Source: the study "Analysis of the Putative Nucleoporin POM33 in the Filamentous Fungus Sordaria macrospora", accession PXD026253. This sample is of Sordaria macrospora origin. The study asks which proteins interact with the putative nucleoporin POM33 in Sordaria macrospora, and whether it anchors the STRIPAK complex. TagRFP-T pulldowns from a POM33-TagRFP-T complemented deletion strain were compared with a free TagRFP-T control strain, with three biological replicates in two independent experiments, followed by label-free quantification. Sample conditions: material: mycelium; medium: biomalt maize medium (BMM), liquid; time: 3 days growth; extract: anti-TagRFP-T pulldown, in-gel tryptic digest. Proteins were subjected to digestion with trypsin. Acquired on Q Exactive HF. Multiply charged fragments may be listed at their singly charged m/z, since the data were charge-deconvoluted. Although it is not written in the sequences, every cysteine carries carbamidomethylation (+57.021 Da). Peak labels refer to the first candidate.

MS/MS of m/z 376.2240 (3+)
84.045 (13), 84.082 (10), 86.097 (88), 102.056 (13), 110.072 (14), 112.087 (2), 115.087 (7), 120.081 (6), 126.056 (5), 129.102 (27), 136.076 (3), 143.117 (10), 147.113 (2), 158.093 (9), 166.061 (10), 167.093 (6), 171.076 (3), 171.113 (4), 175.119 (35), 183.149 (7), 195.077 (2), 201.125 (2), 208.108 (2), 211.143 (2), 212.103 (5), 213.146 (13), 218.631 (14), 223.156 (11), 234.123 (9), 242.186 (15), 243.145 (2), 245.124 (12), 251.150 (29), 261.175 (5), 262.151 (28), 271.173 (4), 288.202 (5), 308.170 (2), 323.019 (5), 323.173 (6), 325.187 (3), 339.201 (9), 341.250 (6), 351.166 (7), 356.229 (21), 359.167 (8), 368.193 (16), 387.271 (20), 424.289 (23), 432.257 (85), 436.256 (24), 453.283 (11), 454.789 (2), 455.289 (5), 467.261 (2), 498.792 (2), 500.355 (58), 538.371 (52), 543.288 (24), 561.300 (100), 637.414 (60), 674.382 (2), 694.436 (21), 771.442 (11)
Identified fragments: 84.045: immonium E-H2O, 84.082: immonium K-NH3, 86.097: immonium L/I, 102.056: immonium E, 112.087: immonium R-NH3, 143.117: internal GL-CO, 158.093: y(1)-NH3+, 171.113: internal GL, 175.119: y(1)+, 183.149: internal PL-CO, 201.125: internal LS, 211.143: internal PL, 212.103: internal NP, 218.631: b(4)-NH3++, 242.186: b(2)+, 243.145: internal KN, 245.124: y(2)-NH3+, 262.151: y(2)+, 325.187: internal NPL, 339.201: b(3)-NH3+, 356.229: b(3)+, 432.257: y(4)+, 436.256: b(4)-NH3+, 453.283: b(4)+, 543.288: y(5)-H2O+, 561.300: y(5)+, 674.382: y(6)+, 771.442: y(7)+
First choice: LKNPLEGLSR
P(correct): 99%
Molecular formula: C49H87N15O15
Error: -0.4 ppm
Intensity explained: 55%
Bond coverage: 7 of 9
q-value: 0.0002
From protein: Major facilitator superfamily (MFS) profile domain-containing protein (SMACR_08653, A0A8S8ZLE2)
Protein positions: 41-50
Organism: Sordaria macrospora
Residues the ladder does not order: L1-K2, G7-L8